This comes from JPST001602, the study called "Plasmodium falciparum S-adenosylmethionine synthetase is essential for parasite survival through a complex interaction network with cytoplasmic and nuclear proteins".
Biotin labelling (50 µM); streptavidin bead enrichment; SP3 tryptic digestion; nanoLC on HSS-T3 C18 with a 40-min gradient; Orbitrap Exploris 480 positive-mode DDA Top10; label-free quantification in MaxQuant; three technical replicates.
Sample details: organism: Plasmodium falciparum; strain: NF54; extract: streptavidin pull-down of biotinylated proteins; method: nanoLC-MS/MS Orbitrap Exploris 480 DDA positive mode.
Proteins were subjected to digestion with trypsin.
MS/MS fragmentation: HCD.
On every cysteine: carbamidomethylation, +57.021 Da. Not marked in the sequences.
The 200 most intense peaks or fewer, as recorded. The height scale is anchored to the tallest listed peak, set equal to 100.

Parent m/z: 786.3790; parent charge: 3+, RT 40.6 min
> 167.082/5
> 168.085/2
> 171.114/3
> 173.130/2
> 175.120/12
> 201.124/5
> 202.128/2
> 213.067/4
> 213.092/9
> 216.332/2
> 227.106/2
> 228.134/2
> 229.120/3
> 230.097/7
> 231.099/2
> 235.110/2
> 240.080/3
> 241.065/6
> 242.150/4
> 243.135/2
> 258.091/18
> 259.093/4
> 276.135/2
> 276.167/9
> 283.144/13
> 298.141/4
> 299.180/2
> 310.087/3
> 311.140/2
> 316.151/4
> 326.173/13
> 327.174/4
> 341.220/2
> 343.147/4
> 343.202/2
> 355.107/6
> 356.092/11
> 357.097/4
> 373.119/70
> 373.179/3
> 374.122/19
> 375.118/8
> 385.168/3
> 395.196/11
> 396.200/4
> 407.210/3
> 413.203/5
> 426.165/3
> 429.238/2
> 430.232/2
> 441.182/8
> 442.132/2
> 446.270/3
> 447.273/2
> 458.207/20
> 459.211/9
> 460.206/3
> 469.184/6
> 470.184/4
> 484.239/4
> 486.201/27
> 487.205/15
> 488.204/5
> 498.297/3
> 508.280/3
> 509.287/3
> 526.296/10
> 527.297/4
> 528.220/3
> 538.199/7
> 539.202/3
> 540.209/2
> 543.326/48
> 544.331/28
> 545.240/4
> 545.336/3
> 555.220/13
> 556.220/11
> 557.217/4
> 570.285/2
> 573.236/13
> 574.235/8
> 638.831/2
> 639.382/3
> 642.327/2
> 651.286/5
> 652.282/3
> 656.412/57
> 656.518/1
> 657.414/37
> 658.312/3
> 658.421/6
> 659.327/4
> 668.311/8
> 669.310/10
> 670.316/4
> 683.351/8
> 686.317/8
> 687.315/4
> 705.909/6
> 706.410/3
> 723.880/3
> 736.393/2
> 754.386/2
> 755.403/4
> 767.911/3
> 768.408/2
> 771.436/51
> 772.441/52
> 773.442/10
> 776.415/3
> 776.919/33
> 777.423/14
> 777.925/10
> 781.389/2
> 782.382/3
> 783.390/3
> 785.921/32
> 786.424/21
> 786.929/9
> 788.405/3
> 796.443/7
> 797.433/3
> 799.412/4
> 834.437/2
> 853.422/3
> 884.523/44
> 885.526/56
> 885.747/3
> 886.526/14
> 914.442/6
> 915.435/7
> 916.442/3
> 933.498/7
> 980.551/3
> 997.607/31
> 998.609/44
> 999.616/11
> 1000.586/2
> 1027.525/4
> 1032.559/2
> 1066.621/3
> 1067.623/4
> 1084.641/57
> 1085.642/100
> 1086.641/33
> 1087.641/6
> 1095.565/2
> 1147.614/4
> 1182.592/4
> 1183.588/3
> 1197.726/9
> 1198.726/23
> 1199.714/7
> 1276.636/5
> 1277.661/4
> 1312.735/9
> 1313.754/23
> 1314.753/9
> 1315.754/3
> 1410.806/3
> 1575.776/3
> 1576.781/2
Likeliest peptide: YFDNLEEGLEDVHIIYMTR
Estimated probability: 0.90
Mods: none
Chemical formula: C106H157N25O34S
Matched intensity: 6%
Cleavages seen: 13 of 18
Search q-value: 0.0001
Residues the ladder does not order: Y1-F2, N4-E6, G8-L9, I15-Y16
What each peak is:
y1+ +R 175.120
y2+ +T 276.167
y3+ +M 407.210
y5+ +IY 683.351
y6+ +I 796.443
y7+ +H 933.498
y8+ +V 1032.559
y9+ +D 1147.614
y10+ +E 1276.636
y10++ 638.831
y12++ +GL 723.880
y13+ +E 1575.776
y13++ 788.405
b2+ +YF 311.140
b3+ +D 426.165
y8-NH3++ 508.280
a2+ 283.144
y13+ M+1 1576.781
Apparently also in the isolation window: CPDLSLIDLPGITR (2+), giving b2+ 258.091, b3+ 373.119, y4+ 446.270, b4+ 486.201, y5+ 543.326, b5+ 573.236, y6+ 656.412, b6+ 686.317, y7+ 771.436, y8+ 884.523, y9+ 997.607, y10+ 1084.641, y11+ 1197.726